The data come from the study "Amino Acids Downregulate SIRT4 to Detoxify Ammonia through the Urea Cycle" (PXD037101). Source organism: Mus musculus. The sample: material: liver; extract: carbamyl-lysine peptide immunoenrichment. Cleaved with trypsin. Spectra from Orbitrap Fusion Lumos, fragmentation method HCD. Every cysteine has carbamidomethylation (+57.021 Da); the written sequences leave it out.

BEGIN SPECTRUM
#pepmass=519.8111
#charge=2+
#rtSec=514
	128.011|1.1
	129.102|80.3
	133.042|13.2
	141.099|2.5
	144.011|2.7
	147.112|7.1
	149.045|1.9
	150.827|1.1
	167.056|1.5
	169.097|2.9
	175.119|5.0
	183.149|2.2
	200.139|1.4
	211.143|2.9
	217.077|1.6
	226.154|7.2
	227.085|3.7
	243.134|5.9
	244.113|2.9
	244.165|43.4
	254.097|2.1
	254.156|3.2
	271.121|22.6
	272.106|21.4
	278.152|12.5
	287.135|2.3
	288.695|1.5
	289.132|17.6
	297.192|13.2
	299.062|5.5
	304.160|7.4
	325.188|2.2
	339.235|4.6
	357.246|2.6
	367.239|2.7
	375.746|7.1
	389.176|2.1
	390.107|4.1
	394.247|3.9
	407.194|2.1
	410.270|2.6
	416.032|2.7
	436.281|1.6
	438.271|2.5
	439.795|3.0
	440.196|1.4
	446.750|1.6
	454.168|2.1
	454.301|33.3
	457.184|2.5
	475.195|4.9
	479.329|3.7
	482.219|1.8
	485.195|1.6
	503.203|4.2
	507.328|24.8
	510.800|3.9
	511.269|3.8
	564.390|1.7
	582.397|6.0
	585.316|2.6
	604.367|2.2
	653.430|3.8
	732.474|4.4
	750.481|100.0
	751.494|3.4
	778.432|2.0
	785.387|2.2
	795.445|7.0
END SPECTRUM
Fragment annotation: 147.112: y1 +K; 244.165: y2 +P; 357.246: y3 +L; 454.301: y4 +P; 582.397: y5 +K; 653.430: y6 +A; 750.481: y7 +P; 375.746: y7^2; 439.795: y8^2 +K; 289.132: b2 +CK; 585.316: b5 +PAK; 795.445: b7 +PL; 446.750: b8^2 +P; 129.102: y1-H2O; 226.154: y2-H2O; 339.235: y3-H2O; 367.239: y7-NH3^2; 271.121: b2-H2O; 272.106: b2-NH3; 440.196: b4-NH3; 778.432: b7-NH3; 133.042: a1; 510.800: precursor-H2O^2; 169.097: int(PA); 183.149: int(PL-CO); 200.139: int(AK); 211.143: int(PL); 297.192: int(KPA); 507.328: int(PAKPL)
Call: CKPAKPLPK [very high, 99%]
Calculated monoisotopic mass: 1037.6056 Da
Error: +2.0 ppm
Explained intensity: 78%
Bonds covered: 8 of 8
Observed mass: 1037.608 Da